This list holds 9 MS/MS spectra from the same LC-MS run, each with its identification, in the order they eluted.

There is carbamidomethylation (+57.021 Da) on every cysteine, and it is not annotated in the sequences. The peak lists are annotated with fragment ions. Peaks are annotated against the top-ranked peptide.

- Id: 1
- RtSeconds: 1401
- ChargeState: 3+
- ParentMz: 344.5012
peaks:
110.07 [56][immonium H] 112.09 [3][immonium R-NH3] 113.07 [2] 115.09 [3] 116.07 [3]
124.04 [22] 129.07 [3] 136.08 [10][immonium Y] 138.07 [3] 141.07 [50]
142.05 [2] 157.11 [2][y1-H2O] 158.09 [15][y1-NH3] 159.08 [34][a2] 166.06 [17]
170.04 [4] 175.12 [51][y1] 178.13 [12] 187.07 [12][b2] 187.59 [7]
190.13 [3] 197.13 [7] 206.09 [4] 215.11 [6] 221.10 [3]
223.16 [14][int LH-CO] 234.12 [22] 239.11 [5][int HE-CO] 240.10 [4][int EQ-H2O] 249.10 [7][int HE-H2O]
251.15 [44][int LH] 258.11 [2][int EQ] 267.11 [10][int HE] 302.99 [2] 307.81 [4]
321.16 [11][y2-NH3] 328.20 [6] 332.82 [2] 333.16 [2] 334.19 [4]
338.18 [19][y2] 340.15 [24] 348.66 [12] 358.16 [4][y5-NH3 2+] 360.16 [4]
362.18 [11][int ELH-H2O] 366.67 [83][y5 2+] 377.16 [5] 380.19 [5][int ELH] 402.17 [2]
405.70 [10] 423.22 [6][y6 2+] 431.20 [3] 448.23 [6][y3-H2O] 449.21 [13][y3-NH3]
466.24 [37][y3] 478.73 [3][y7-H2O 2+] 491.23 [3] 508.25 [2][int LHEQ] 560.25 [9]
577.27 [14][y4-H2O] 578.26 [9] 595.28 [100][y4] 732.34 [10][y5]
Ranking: {"GELHEQYR": "firm, 99%"}
Share of listed intensity explained: 68%; Residues the ladder does not order: G1-E2

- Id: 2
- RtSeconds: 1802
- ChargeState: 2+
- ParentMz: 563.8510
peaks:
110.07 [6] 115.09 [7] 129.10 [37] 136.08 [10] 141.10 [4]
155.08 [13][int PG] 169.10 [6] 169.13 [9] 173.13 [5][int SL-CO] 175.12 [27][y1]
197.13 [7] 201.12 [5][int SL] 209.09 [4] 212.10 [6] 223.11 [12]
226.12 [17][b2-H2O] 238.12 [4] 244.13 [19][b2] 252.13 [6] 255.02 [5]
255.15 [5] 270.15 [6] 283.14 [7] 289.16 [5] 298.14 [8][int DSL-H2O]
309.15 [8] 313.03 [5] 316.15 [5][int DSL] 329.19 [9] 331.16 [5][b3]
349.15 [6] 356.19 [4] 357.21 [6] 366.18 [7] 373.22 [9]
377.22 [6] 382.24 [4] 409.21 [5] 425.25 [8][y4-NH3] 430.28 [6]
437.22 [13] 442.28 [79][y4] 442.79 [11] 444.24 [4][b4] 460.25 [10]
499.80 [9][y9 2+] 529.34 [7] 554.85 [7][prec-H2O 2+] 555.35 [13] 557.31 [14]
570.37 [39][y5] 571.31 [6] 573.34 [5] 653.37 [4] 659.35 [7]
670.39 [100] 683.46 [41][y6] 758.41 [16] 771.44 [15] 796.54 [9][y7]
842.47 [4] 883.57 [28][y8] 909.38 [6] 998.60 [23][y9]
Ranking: {"KDSLLKPGLR": "firm, 99%"}
Share of listed intensity explained: 44%; Residues the ladder does not order: P7-L9

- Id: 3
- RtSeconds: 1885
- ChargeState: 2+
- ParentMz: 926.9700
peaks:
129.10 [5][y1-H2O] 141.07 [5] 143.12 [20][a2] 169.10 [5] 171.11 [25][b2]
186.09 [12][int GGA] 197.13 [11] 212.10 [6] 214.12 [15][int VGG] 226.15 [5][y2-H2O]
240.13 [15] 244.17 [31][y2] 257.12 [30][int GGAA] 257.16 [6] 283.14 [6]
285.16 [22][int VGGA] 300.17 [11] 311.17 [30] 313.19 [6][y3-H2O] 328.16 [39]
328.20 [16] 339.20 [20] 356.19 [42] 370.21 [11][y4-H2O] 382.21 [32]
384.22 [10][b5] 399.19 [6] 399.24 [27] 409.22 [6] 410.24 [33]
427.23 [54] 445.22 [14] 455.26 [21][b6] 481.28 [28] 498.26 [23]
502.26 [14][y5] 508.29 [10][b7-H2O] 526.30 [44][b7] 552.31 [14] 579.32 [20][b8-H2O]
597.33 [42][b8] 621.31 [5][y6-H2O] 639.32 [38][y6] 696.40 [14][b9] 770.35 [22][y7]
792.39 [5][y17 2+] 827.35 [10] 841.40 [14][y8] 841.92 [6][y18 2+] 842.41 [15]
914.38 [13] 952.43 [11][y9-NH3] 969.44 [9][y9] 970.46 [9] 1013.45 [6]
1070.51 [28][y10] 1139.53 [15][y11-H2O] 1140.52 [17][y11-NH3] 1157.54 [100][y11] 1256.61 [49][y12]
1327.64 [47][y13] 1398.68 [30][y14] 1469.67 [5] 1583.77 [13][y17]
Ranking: {"AVVGGAAAVSTQAMHNGSPK": "firm, 99%"}
Share of listed intensity explained: 60%; Residues the ladder does not order: A1-V2, N16-S18, P19-K20

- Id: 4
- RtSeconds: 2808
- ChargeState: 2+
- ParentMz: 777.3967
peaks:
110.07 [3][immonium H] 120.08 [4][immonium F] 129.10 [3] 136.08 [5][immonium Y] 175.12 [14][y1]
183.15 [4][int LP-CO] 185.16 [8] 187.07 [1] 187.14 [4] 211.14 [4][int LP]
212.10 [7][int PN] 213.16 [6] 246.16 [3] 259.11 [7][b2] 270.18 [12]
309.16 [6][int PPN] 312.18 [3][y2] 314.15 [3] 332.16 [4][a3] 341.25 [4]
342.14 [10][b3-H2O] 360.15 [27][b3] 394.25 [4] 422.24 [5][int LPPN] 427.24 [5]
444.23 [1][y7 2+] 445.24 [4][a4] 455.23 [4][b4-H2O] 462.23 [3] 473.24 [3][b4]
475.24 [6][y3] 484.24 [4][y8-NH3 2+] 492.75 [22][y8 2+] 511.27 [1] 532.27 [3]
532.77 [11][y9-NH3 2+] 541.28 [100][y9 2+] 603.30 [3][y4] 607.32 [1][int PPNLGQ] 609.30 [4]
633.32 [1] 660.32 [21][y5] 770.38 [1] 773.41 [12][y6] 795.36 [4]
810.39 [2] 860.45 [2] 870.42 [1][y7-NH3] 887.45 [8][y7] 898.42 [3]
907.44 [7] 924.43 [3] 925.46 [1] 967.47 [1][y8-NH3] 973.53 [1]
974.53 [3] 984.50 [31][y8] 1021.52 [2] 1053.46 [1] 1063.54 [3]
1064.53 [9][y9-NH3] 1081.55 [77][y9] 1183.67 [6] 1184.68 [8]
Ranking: {"[Gln->pyro-Glu]-QFTLPPNLGQYHR": "firm, 99%"}
Share of listed intensity explained: 79%; Residues the ladder does not order: Q1-F2

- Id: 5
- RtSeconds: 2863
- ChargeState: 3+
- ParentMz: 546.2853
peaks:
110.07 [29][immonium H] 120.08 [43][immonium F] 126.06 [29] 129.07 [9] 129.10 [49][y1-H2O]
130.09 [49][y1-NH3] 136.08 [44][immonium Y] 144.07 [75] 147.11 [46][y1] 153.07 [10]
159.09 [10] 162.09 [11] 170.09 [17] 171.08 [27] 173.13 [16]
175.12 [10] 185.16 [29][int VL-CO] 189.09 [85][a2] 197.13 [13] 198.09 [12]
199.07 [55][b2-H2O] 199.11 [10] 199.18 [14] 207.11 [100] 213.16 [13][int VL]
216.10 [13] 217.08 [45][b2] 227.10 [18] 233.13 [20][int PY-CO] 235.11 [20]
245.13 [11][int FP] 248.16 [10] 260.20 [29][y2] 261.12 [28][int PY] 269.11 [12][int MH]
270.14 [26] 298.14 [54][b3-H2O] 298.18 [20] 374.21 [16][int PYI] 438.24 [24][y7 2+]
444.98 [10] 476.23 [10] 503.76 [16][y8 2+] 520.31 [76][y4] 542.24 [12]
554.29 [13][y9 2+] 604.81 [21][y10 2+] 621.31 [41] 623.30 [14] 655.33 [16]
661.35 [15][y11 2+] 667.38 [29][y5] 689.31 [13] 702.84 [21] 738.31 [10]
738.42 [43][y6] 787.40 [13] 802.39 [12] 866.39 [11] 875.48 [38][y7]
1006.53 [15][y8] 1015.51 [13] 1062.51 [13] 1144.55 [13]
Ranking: {"N[Deamidated]TVLTTMHAFPYIK": "firm, 99%"}
Share of listed intensity explained: 58%; Residues the ladder does not order: N1-T2, P11-Y12

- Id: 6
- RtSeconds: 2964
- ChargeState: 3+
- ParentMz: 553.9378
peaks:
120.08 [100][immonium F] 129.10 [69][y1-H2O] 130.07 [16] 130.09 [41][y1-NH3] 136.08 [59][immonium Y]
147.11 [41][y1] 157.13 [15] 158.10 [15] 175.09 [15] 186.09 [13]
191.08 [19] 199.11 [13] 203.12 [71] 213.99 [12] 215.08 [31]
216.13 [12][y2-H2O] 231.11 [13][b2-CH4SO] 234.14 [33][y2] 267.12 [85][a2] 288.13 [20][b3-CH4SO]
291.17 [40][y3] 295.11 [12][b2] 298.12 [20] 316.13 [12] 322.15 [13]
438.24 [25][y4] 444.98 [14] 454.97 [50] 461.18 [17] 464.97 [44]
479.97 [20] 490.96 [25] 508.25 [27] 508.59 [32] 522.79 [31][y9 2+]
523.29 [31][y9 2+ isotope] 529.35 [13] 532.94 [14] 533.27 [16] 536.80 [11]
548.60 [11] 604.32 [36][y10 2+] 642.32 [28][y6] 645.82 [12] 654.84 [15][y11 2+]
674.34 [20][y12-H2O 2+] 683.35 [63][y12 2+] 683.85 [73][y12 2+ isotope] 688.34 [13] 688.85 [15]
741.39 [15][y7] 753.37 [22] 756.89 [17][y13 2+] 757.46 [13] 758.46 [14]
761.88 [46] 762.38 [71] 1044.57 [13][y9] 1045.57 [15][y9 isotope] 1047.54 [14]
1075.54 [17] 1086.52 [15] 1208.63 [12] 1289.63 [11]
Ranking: {"M[Oxidation]FGTYFRVGFFGSK": "firm, 99%"}
Share of listed intensity explained: 52%; Residues the ladder does not order: F6-R7, G9-F10

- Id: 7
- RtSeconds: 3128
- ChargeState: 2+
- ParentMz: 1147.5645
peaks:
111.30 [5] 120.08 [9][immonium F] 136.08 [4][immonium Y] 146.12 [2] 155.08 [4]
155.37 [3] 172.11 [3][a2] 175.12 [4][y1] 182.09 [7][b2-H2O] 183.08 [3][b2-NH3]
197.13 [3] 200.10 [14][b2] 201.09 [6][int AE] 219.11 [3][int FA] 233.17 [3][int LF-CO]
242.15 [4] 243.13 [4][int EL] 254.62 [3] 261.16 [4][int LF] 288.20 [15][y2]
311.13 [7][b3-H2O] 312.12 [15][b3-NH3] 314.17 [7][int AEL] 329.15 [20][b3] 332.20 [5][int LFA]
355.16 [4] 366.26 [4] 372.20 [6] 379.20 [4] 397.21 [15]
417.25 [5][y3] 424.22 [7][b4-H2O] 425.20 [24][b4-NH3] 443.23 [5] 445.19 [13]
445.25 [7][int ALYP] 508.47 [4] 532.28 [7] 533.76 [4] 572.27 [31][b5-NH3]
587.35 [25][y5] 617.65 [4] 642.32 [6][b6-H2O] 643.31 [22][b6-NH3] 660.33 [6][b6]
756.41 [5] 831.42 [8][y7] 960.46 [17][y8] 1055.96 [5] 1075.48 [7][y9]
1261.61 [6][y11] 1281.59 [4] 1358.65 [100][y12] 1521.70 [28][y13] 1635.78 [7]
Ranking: {"QAELFALYPSVDEEDAVEIR": "firm, 99%"}
Share of listed intensity explained: 79%; Residues the ladder does not order: Q1-A2, L4-A6, S10-V11, E14-D15, A16-V17

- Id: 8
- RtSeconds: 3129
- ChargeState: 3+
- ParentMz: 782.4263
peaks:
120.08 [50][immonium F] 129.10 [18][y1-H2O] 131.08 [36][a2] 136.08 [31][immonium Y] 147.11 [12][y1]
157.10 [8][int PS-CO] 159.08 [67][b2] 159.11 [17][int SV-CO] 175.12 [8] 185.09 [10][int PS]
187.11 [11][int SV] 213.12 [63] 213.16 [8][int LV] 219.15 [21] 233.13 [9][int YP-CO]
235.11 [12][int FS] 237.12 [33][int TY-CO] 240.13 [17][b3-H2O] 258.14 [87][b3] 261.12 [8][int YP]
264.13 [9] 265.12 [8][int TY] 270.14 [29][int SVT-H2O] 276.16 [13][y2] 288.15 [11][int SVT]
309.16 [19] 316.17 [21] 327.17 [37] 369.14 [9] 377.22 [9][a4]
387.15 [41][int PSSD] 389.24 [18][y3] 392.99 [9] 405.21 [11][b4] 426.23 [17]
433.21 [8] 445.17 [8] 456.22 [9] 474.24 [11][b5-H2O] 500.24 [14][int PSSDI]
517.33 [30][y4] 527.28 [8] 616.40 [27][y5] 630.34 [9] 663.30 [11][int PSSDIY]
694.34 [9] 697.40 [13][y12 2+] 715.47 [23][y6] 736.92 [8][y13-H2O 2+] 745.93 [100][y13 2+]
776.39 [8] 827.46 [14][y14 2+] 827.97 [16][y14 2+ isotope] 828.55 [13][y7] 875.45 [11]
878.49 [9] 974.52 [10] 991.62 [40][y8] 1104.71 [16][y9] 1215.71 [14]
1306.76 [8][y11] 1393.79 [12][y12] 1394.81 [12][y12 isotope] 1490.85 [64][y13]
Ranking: {"SAVFSVTYPSSDIYLVVKIEK": "firm, 99%"}
Share of listed intensity explained: 76%; Residues the ladder does not order: S1-A2, S5-T7, S11-D12

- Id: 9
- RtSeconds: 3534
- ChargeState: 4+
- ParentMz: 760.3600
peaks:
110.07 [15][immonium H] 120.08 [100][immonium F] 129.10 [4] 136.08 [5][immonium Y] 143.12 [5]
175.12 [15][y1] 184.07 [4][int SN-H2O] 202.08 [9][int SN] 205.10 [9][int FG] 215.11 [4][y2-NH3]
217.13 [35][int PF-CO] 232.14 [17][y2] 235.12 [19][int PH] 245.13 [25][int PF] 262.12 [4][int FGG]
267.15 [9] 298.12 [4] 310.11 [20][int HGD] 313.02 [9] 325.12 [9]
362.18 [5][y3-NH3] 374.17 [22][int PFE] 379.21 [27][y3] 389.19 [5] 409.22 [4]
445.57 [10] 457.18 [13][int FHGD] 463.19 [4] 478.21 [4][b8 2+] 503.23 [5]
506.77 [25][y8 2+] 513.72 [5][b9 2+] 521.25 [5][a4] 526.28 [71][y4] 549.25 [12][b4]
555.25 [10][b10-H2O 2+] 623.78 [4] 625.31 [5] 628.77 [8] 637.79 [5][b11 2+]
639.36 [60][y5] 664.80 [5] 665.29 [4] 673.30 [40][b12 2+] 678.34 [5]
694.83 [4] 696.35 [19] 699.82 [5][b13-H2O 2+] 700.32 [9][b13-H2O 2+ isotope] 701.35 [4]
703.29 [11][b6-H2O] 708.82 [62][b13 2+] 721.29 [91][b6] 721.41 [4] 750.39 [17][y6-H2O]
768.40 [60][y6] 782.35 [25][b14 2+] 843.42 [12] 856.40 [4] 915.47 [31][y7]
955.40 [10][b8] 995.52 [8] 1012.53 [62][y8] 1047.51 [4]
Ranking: {"YTFHGDPHATFAAFFGGSNPFEIFFGR picked at isotope +1": "good, 90%"}
Share of listed intensity explained: 86%; Residues the ladder does not order: Y1-H4, G5-D6, P7-H8, T10-F11, F15-N19

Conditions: Organism: Homo sapiens. Proteolysis was carried out with trypsin. The experiment used HCD for fragmentation.